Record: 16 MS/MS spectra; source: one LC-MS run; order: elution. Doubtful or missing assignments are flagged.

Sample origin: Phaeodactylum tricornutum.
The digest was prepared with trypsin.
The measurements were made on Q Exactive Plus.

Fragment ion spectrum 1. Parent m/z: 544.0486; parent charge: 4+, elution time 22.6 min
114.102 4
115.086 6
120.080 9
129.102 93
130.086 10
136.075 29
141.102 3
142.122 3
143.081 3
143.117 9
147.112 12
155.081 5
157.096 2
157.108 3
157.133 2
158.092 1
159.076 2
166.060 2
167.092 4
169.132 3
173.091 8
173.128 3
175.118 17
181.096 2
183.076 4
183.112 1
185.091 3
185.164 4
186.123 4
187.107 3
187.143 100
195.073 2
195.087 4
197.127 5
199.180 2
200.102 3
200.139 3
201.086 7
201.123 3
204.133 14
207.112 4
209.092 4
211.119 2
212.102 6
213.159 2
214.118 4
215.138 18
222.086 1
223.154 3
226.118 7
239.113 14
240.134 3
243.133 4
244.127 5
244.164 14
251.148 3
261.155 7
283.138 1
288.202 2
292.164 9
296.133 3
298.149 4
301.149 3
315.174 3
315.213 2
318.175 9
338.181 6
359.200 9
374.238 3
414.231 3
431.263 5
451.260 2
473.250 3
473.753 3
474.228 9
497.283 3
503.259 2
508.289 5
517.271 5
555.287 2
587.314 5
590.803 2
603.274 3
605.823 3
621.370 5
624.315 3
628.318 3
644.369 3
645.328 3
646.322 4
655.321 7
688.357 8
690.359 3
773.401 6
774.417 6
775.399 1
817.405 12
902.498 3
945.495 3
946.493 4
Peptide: unidentified

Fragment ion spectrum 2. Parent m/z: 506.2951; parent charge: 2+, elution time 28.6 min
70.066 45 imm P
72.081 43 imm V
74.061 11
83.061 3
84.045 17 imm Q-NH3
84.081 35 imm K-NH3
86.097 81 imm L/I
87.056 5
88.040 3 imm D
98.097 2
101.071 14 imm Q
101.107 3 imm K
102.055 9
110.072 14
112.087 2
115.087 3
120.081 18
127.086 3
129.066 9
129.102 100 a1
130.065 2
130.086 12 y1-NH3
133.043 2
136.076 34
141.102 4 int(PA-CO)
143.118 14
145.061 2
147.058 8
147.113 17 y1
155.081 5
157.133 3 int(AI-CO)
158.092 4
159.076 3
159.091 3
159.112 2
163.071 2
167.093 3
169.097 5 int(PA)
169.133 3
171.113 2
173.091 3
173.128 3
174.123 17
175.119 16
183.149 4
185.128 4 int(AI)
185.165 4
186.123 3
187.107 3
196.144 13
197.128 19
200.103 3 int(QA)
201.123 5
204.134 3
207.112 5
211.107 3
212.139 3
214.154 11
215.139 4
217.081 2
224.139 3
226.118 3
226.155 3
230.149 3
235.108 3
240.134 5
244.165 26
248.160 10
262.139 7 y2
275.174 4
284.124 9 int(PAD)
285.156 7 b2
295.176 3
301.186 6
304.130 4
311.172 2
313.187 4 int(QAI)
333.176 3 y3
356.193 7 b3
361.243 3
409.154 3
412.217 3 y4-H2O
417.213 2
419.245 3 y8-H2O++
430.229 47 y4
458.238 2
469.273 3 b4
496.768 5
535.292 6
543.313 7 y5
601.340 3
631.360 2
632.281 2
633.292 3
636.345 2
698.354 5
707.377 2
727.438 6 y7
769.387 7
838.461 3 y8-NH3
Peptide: [Carbamidomethyl]-VQAIIPADK 75% or another sequence or form 25%

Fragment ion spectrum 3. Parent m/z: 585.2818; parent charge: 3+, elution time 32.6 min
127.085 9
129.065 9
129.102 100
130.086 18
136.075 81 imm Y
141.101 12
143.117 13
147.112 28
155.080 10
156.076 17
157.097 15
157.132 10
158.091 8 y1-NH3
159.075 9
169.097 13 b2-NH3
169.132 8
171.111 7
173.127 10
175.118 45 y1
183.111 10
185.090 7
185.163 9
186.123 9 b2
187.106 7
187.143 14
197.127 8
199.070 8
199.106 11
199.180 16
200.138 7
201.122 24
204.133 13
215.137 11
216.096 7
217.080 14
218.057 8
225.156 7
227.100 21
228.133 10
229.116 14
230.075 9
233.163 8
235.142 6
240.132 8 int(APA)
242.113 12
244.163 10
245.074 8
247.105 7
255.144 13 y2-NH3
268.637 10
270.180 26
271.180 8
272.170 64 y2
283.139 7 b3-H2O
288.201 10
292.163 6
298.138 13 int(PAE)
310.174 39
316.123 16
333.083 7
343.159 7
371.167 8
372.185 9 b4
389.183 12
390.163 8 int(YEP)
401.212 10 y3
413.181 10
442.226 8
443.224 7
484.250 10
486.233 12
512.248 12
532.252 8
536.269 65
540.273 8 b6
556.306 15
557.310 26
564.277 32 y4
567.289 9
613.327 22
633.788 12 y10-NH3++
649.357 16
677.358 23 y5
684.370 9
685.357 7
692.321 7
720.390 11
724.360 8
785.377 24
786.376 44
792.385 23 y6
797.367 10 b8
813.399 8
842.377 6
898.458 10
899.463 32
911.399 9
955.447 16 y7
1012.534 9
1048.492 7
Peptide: GKDAPAEQYDLYEPR with an M+2 precursor 99%
Modifications: none | Protein: CSC1/OSCA1-like N-terminal transmembrane domain-containing protein (PTTT1_LOCUS23289, A0A8J9SW76)

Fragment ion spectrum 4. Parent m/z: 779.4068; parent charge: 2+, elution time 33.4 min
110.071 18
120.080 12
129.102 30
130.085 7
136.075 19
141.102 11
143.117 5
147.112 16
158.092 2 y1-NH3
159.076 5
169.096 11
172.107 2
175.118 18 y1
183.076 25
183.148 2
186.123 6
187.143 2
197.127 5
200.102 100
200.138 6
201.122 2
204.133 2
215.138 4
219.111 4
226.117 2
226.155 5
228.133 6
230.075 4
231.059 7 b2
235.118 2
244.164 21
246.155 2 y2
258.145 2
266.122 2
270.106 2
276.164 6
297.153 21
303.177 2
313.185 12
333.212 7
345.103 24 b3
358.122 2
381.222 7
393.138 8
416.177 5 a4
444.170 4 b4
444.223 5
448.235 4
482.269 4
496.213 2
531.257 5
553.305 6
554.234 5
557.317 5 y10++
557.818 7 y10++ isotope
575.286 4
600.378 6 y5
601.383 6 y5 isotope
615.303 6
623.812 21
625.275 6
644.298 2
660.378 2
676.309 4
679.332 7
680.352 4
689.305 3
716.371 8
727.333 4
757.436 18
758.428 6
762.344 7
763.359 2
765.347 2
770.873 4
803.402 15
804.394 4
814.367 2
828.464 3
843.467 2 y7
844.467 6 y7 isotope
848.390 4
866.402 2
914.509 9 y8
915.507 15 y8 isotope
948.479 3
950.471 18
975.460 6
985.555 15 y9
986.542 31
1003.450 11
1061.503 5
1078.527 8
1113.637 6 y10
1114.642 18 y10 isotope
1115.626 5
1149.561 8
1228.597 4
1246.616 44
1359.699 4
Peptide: DDNVKAAQDQLLAR with an M+1 precursor 90%
Modifications: none | Protein: Fructose-bisphosphate aldolase (PTTT1_LOCUS32961, A0A8J9TRB0)

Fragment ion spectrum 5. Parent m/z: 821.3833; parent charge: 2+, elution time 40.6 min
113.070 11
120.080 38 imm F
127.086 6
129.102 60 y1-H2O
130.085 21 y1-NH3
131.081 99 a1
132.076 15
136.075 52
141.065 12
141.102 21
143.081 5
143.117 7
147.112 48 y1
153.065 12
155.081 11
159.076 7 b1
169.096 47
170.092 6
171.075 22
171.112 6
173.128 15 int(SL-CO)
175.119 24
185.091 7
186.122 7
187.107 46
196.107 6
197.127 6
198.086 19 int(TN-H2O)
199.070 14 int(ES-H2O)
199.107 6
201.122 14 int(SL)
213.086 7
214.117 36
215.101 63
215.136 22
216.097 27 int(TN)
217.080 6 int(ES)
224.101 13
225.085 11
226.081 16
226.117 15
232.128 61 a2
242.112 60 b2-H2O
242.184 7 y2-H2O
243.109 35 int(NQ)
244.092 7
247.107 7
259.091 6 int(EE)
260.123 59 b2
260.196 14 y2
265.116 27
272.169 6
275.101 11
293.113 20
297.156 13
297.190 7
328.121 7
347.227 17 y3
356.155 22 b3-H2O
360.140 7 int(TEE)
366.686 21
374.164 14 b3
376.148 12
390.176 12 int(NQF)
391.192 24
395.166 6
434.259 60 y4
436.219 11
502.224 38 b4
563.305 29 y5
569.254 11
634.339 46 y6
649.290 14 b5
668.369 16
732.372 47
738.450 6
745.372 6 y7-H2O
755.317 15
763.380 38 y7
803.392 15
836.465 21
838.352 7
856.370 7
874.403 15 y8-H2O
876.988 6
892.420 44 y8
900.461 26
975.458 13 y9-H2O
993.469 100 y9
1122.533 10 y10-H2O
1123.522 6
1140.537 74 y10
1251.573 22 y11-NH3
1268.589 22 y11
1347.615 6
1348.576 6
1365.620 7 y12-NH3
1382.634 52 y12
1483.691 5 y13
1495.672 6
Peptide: [Carbamidomethyl]-TTNQFTEEAESSLK 90%
Modifications: carbamidomethylation on the N-terminus | Protein: ATP synthase subunit alpha, chloroplastic (atpA, A0T0F1)

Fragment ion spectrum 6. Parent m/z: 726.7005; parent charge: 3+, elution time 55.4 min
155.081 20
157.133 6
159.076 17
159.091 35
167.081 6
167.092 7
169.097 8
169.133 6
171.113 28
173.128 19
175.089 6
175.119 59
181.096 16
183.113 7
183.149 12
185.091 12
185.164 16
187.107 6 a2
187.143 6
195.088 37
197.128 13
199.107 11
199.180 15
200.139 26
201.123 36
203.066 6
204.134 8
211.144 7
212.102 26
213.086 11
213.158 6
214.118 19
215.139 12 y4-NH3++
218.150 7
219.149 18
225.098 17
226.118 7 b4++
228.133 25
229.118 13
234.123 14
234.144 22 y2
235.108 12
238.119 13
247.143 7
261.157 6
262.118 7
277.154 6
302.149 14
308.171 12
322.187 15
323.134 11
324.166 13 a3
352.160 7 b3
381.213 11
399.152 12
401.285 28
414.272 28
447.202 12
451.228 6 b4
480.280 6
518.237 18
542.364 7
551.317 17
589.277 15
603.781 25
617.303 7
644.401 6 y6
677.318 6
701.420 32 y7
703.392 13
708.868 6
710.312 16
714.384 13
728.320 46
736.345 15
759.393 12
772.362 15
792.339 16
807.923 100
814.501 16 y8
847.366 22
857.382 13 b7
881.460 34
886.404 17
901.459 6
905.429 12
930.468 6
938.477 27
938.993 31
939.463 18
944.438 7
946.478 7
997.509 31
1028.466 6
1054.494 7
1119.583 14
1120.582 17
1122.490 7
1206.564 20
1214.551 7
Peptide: DVHVNEYSTGNFLGPTVLSK with an M+1 precursor 70% or another sequence or form 30%

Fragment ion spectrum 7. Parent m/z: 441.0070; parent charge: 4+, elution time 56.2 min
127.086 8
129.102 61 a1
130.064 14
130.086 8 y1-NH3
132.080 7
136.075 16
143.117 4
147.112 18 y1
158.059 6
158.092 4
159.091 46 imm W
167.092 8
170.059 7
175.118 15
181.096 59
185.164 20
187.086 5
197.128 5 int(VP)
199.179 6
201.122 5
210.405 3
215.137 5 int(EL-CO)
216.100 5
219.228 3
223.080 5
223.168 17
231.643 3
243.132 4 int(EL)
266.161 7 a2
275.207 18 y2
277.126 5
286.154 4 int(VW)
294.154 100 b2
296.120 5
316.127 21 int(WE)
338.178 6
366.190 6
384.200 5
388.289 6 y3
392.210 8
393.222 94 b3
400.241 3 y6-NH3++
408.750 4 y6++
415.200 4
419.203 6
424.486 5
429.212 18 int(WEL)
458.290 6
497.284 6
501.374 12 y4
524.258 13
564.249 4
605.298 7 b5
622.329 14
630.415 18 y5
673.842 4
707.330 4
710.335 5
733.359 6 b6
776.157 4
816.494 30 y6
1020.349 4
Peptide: [Carbamidomethyl]-VHVPDQLVWELIKK 40% or VH[Carbamidomethyl]VPDQLVWELIKK 30% or another sequence or form 30%
The fragments leave the site open.

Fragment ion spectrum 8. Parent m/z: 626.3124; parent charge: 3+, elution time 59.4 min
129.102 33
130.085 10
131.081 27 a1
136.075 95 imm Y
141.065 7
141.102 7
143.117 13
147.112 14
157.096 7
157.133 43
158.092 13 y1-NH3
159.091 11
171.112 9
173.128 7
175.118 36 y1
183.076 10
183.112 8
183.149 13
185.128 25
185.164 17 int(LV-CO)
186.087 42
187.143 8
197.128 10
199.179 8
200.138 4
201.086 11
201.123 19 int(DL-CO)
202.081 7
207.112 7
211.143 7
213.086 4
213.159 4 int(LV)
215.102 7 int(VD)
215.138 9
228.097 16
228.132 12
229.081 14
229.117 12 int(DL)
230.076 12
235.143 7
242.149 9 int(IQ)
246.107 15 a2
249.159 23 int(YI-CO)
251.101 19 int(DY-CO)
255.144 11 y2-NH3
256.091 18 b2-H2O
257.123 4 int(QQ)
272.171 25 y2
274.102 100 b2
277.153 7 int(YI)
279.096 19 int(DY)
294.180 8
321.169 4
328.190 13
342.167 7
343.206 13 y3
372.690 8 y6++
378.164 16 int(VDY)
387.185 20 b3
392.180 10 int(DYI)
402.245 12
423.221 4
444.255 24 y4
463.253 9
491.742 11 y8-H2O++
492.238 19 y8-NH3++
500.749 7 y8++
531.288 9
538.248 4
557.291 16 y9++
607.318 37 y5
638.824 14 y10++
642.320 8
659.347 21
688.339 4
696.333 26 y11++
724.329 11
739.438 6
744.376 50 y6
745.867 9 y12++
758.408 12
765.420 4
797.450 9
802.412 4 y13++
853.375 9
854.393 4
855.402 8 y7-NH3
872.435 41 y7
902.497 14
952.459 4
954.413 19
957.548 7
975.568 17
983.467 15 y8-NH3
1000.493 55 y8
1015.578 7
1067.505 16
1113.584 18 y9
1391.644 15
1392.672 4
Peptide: [Carbamidomethyl]-TDLVDYIQQHYTAPR 65% or TD[Carbamidomethyl]LVDYIQQHYTAPR 5% or another sequence or form 30%
The fragments leave the site open.

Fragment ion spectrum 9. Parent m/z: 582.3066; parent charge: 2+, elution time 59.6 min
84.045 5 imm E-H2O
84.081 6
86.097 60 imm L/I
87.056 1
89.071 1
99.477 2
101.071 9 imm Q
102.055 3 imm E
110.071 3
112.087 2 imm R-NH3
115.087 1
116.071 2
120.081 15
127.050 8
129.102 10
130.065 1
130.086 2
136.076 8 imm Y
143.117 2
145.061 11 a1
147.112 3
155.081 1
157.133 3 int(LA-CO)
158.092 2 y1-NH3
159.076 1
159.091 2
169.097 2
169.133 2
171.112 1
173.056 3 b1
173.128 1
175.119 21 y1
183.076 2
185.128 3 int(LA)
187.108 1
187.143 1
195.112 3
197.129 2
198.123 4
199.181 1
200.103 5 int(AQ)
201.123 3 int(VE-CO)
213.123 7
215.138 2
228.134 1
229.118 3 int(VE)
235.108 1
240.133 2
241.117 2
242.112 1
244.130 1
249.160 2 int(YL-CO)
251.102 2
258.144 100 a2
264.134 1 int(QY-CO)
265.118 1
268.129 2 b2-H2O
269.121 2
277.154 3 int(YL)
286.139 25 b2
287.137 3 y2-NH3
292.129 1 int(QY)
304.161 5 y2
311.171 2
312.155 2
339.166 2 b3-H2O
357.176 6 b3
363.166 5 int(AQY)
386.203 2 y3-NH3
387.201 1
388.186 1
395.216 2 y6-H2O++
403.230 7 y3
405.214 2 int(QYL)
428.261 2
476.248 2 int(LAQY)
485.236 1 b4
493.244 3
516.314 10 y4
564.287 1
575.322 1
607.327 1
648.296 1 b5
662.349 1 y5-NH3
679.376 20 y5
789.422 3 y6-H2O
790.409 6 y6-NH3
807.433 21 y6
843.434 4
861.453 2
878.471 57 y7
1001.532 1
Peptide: [Carbamidomethyl]-DLAQYLVER 55% or D[Carbamidomethyl]LAQYLVER 35%
The fragments leave the site open.
Protein: Clathrin heavy chain (CHC, B7G4Y3)

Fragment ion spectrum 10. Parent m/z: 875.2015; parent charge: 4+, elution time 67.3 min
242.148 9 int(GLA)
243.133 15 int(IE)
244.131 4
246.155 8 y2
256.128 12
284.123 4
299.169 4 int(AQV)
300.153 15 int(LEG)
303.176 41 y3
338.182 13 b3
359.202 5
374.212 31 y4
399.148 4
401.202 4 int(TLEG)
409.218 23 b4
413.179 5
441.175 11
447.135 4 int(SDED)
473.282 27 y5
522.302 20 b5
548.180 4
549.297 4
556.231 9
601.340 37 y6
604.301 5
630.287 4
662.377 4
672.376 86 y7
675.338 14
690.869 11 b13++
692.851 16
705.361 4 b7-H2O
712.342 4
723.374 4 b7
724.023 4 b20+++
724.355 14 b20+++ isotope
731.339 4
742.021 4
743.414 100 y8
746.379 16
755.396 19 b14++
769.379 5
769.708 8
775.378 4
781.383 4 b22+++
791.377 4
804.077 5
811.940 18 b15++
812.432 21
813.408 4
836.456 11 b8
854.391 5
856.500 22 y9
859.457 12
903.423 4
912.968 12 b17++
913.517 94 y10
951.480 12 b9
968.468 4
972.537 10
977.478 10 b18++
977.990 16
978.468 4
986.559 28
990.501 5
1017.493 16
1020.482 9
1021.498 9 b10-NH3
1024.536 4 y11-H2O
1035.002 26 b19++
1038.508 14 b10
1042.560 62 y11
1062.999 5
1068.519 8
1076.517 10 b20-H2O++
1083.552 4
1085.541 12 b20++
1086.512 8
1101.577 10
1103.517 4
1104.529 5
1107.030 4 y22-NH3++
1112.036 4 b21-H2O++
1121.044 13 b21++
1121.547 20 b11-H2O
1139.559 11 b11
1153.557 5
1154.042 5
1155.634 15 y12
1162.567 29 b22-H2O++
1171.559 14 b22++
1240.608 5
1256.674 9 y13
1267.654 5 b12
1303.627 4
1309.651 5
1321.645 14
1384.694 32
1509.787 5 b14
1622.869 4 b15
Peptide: LSHAISNLDSTKIEISDEDTATLEGLAAQVAGAR with an M+1 precursor 99%
Modifications: none | Protein: NADP-dependent oxidoreductase domain-containing protein (PTTT1_LOCUS47047, A0A8J9X6H8)

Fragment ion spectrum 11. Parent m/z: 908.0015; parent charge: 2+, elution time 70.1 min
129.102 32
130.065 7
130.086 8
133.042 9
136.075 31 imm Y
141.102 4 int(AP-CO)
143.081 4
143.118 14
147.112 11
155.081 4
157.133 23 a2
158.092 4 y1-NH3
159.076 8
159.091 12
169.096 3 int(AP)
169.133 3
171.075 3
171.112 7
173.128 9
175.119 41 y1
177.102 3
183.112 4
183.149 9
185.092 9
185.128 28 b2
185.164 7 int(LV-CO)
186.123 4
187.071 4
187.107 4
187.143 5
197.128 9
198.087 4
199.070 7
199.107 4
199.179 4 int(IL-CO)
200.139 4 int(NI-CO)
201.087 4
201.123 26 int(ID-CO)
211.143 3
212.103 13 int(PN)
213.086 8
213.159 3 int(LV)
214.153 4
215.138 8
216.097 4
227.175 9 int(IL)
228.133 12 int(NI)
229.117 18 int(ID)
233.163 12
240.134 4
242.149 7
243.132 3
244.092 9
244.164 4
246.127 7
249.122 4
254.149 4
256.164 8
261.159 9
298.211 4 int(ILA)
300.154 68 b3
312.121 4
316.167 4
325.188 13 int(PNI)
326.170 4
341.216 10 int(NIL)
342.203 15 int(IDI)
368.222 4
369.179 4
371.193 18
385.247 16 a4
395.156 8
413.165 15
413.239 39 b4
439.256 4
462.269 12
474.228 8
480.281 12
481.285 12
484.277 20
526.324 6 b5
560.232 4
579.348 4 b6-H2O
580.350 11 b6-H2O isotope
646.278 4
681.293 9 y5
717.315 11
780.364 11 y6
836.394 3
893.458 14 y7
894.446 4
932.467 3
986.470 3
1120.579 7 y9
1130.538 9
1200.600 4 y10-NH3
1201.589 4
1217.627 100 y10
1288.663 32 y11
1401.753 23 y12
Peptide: AIDILAPNILVNNYDR with an M+1 precursor 90%
Modifications: none | Protein: indole-3-glycerol-phosphate synthase (PTTT1_LOCUS3178, A0A8J9T501)

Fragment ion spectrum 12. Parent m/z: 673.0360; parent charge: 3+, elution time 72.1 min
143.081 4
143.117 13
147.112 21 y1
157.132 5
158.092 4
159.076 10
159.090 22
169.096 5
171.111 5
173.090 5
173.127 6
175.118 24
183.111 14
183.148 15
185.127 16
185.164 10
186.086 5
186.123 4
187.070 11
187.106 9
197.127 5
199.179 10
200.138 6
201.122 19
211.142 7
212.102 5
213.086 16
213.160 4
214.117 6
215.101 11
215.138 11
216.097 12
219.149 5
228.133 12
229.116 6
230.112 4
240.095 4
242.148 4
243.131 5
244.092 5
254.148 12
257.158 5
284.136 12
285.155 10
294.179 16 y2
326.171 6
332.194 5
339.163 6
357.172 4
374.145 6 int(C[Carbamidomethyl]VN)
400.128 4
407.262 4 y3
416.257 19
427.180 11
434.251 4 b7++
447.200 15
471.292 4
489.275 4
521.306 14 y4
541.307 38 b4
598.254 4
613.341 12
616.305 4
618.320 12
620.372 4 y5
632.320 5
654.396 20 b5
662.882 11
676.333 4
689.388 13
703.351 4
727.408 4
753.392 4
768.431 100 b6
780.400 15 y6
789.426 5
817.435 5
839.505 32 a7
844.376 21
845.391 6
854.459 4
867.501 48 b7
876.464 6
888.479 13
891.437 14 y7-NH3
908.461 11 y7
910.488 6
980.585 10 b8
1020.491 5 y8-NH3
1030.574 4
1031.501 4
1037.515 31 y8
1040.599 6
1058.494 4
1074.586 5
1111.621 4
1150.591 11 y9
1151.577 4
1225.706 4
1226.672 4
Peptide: [Carbamidomethyl]-RLVDLNVIEQC[Carbamidomethyl]VNLFK 60% or RLVD[Carbamidomethyl]LNVIEQC[Carbamidomethyl]VNLFK 10% or another sequence or form 30%
The fragments leave the site open.

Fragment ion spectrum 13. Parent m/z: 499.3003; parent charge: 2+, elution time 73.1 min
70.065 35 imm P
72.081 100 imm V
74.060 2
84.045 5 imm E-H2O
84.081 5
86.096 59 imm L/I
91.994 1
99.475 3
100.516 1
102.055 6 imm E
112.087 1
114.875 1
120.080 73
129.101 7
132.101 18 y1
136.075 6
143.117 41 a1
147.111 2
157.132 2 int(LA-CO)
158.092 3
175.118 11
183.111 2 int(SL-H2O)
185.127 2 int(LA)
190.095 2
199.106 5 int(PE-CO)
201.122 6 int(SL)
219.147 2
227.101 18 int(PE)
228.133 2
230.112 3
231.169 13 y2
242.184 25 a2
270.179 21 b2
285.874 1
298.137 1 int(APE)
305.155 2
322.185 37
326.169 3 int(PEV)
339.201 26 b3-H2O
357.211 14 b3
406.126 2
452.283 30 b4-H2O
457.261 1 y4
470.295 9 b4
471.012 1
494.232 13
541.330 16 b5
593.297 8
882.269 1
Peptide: [Carbamidomethyl]-IVSLAPEVL 70% or another sequence or form 30%

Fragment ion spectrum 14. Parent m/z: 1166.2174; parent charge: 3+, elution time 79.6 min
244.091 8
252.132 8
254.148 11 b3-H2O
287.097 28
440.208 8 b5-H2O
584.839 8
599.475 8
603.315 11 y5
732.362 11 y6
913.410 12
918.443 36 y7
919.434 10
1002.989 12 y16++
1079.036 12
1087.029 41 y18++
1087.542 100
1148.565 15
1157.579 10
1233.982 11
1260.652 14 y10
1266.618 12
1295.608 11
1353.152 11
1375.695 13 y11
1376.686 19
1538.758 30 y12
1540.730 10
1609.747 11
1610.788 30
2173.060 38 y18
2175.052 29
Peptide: VATEGYGDDGTSGIPATFFAYDITKWELNSNR with an M+1 precursor 90%
Modifications: none | Protein: Uncharacterized protein (PHATRDRAFT_54686, B7G2A6)

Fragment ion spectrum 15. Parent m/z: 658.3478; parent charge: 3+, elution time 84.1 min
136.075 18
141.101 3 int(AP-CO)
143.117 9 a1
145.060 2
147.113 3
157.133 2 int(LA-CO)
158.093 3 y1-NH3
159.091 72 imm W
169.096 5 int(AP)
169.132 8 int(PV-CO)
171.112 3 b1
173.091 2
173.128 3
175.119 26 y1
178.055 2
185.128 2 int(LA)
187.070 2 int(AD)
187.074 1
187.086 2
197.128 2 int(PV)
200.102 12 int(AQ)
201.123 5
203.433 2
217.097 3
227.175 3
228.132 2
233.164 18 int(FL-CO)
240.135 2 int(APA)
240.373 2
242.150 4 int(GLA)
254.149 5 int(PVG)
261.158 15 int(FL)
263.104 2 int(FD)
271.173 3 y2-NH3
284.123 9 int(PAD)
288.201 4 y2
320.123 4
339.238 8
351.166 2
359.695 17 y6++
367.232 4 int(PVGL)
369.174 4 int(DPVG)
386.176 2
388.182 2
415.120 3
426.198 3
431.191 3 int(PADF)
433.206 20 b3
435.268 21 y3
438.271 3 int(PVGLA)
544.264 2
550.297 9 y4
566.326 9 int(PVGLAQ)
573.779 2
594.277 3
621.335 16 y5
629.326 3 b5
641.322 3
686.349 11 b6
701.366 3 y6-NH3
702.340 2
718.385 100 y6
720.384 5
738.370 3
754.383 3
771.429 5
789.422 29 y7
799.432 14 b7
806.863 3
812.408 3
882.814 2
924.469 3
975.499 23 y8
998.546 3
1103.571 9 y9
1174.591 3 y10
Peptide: [Carbamidomethyl]-IFDPVGLAQWAPADFLR 40% or IFD[Carbamidomethyl]PVGLAQWAPADFLR 35% or another sequence or form 25%
The fragments leave the site open.

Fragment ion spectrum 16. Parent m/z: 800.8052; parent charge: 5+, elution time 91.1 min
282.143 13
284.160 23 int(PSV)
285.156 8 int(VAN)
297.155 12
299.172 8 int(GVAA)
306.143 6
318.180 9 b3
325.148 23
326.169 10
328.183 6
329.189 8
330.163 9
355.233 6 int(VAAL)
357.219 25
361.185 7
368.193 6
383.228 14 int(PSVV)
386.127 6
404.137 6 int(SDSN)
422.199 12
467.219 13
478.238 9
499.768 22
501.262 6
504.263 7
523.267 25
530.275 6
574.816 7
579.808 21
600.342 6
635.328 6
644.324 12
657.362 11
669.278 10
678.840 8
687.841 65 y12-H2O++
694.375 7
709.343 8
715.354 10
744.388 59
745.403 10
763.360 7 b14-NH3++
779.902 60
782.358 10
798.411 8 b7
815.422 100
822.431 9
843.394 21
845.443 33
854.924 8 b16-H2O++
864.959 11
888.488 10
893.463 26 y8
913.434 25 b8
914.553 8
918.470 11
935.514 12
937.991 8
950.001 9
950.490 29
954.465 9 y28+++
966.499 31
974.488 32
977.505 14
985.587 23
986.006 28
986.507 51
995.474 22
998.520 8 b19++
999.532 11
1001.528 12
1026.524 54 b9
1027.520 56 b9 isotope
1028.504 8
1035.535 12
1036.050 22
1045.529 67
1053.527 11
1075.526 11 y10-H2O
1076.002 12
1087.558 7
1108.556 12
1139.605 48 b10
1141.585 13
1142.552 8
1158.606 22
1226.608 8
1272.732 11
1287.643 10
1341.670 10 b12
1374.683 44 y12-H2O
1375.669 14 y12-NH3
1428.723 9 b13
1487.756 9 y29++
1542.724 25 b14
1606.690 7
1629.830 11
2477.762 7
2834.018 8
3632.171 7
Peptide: GFLETLHDLISDSNPSVVANGVAALSE[Carbamidomethyl]IAETSGKDVMR 20% or GFLETLHDLISDSNPSVVANGVAALSEIAE[Carbamidomethyl]TSGKDVMR 10% or another sequence or form 70%
The fragments leave the site open.